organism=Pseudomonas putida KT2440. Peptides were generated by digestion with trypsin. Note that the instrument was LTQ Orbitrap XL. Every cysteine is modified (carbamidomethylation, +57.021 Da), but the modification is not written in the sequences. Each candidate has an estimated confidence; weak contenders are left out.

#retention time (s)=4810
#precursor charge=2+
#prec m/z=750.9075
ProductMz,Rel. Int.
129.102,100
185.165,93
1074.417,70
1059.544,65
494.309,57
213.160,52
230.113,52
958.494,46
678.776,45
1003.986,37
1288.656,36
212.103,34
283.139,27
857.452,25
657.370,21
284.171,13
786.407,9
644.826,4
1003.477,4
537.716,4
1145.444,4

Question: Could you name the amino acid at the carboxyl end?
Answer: Lysine (K).

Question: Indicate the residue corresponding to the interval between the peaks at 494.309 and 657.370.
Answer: Gap: 163.061 | Match: tyrosine (Y) | Residue mass: 163.063

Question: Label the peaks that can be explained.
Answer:
* 284.171 = y2
* 494.309 = y4
* 657.370 = y5
* 786.407 = y6
* 857.452 = y7
* 958.494 = y8
* 1059.544 = y9
* 1288.656 = y11
* 644.826 = y11 2+
* 213.160 = b2
* 129.102 = y1-H2O
* 185.165 = a2
* 212.103 = int TQ-H2O
* 230.113 = int TQ

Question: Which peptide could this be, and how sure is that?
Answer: VITQTTAEYPLHK (almost certain, 99%)

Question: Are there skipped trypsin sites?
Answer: Zero missed sites.